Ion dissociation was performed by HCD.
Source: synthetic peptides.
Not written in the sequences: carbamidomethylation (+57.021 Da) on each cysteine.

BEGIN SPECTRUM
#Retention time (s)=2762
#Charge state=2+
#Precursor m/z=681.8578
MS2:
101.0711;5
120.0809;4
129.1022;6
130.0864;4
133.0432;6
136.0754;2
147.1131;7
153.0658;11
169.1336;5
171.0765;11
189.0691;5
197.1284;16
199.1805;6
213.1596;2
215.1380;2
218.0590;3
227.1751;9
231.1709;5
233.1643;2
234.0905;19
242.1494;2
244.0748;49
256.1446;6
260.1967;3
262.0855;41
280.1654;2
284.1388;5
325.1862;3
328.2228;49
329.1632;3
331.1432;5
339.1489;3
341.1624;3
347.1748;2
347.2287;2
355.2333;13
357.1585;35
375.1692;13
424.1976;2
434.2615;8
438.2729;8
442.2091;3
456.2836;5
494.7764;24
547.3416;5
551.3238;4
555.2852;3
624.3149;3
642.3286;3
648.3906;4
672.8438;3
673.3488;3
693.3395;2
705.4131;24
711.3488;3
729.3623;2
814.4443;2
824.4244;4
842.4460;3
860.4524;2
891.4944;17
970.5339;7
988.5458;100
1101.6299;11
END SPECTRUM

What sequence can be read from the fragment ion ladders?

The precursor at m/z 681.8578, charge 2+, has a neutral mass of 1361.701 Da.

y ladder from the C-terminus, baseline water + proton = 19.018:
y1 147.1131: +128.0953 = K
y2 260.1967: +113.0836 = L/I
y3 347.2287: +87.0320 = S
y4 434.2615: +87.0328 = S
y5 547.3416: +113.0801 = L/I
y6 648.3906: +101.0490 = T
y7 705.4131: +57.0225 = G
y8 891.4944: +186.0813 = W
y9 988.5458: +97.0514 = P
y10 1101.6299: +113.0841 = L/I
The whole peptide (MH+) lies 261.08 above the last y ion, matching a gap that fits C(+57.02) + T, or M(+15.99) + N (order open)

The b-ion series, read from the N-terminus, with a start of 1.007 (one proton):
b2 262.0855: +261.0782 = a gap that fits C(+57.02) + T, or M(+15.99) + N (order open)
b3 375.1692: +113.0837 = L/I

Reading, N- to C-terminus: (261.0782 Da)LPWGTLSSLK (unresolved stretches are given as masses). Read L as L or I.

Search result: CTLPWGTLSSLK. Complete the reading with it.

C(cam)T weighs 261.078, for the gap of 261.0782.
The peptide's calculated mass is 1361.701 Da.

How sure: very strong, 99%
Ion assignments: 988.5458: y9; 244.0748: b2-18; 262.0855: b2; 357.1585: b3-18; 494.7764: y9^2; 705.4131: y7; 234.0905: a2; 891.4944: y8; 197.1284: int(TL-18); 375.1692: b3; 1101.6299: y10; 434.2615: y4; 970.5339: y9-18; 147.1131: y1; 133.0432: a1; 129.1022: y1-18; 256.1446: int(PW-28); 284.1388: int(PW); 547.3416: y5; 551.3238: y10^2; 648.3906: y6; 130.0864: y1-17; 260.1967: y2; 673.3488: parent-17^2; 642.3286: int(PWGTLS); 442.2091: int(PWGT); 341.1624: int(PWG); 347.1748: a3; 347.2287: y3; 215.1380: int(TL)